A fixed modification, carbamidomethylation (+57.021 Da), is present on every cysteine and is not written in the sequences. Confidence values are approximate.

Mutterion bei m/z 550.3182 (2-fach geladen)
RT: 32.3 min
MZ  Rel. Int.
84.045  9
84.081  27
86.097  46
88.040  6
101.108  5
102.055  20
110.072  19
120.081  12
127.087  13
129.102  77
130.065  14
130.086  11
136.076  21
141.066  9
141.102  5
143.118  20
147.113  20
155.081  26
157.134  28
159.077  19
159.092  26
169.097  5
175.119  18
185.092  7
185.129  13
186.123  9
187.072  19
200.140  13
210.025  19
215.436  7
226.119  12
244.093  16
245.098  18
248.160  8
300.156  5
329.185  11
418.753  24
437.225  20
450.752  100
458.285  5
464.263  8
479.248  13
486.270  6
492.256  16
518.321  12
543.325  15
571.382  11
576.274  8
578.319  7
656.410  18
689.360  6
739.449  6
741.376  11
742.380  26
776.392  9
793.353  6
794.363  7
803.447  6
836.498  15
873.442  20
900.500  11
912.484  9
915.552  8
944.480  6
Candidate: KAPM[+15.9949]LSAPLR (0.99)
Theoretical neutral mass: 1098.6220 Da; Error: -0.1 ppm; Matched intensity: 31%; Cleavages seen: 6 of 9; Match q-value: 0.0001; From protein: Uncharacterized protein (Esi_0283_0013, D8LK88); Location: 729-738; Species: Ectocarpus siliculosus; Stretches of unproven order: S6-L9
Peak identities: immonium K-NH3 84.081 | immonium L/I 86.097 | a1 101.108 | y1 175.119 | b2 200.140 | y8-CH4SO 2+ 418.753 | y8 2+ 450.752 | y9 2+ 486.270 | precursor-CH4SO 2+ 518.321 | y5 543.325 | y6 656.410 | y7-CH4SO 739.449 | y7 803.447 | y8-CH4SO 836.498 | y8 900.500
Probable second peptide in the scan: GPAPSLSEAGGR, 2+, precursor 549.78. Ions: b2 155.081 | b3 226.119 | y6 576.274 | y7 689.360 | y8 776.392 | y9 873.442 | y10 944.480

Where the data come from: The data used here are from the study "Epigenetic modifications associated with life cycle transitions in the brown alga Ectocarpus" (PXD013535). The sample was sourced from Ectocarpus siliculosus. Experimental condition: strain: Ec32; material: histones from isolated nuclei; extract: acid-extracted histones, SDS-PAGE gel band, protease digest. Enzyme used for proteolysis: trypsin. Instrument: Q Exactive HF-X (fragmentation by HCD).